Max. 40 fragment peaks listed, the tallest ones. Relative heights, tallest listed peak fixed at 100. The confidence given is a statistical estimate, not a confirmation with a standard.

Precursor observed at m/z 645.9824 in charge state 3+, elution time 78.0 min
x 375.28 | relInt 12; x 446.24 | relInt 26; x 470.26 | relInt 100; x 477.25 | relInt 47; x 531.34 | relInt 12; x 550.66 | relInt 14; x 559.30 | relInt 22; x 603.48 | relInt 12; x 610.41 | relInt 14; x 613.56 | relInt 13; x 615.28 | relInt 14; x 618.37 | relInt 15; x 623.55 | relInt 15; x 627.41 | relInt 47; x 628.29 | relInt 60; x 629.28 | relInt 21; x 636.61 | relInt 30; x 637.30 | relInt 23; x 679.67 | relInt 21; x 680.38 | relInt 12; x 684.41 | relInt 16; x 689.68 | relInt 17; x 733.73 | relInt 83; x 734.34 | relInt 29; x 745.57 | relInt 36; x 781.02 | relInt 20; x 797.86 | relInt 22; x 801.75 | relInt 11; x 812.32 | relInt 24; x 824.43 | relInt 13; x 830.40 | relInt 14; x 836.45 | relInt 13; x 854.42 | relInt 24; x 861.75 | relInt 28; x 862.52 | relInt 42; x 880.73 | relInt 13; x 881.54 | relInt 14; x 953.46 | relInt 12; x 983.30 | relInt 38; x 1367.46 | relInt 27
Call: DLLSEYDFPGDDVPVVR
Probability: 0.99
PTMs: none
Elemental formula: C87H130N20O30
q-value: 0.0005
Labelled peaks:
ion	m/z
y4	470.26
y9	953.46
y9^2	477.25
y10^2	550.66
y12^2	689.68
y14^2	797.86
y15^2	854.42
b7	836.45
b8	983.30
b12	1367.46
b13^2	733.73
b16^2	881.54
y6 or b12^2	684.41

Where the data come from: The enzyme used for digestion was trypsin. The fragmentation method was CID, and the measurements were made on LTQ Orbitrap Velos. Fragment m/z values are accurate only to about 0.5.